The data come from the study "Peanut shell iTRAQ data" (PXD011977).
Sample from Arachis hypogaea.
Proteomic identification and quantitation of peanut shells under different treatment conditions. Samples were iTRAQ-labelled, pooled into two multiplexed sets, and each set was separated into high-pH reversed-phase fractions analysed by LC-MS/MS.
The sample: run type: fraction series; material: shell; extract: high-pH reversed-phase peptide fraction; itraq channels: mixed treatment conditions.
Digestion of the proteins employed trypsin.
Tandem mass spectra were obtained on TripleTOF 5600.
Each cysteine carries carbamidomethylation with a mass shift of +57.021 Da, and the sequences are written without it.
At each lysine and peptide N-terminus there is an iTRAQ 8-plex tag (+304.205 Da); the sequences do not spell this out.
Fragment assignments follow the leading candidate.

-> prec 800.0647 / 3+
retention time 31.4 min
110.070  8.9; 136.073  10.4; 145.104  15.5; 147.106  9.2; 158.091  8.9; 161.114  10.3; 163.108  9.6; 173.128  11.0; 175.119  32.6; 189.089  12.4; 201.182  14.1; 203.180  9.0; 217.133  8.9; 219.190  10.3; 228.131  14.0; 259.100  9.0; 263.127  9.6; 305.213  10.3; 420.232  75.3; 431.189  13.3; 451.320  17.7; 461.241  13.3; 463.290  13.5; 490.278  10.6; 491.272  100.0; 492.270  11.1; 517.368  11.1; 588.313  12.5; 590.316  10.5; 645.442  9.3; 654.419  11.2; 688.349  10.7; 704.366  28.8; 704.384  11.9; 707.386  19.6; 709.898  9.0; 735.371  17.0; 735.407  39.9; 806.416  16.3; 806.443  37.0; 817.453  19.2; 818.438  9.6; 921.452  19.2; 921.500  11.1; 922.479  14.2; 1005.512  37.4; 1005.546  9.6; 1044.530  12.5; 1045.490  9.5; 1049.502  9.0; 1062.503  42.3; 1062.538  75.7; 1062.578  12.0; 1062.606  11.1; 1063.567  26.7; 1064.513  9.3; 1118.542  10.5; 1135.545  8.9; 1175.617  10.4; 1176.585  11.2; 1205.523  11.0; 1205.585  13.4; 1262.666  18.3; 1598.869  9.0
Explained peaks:
y1: 175.119
y5: 590.316
y6: 704.366
y7: 817.453
y9: 1005.512
y10: 1062.538
y11: 1175.617
y11^2: 588.313
y12: 1262.666
b1: 420.232
b2: 491.272
b4: 735.407
b5: 806.443
b6: 921.452
b7: 1049.502
y1-NH3: 158.091
y10-H2O: 1044.530
y10-NH3: 1045.490
b8-H2O: 1118.542
b9-H2O: 1205.585
a2: 463.290
int(PFAD): 431.189
intact tag: 305.213
Best hit: DAPFADQSSIGGMINQSSLR
How sure: high
Chemical formula: C94[13C]7H164N29[15N]O35S; Mass error: -7.4 ppm; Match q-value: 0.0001; Observed mass: 2397.172 Da; Residues the ladder does not order: P3-F4, G12-M13, Q16-L19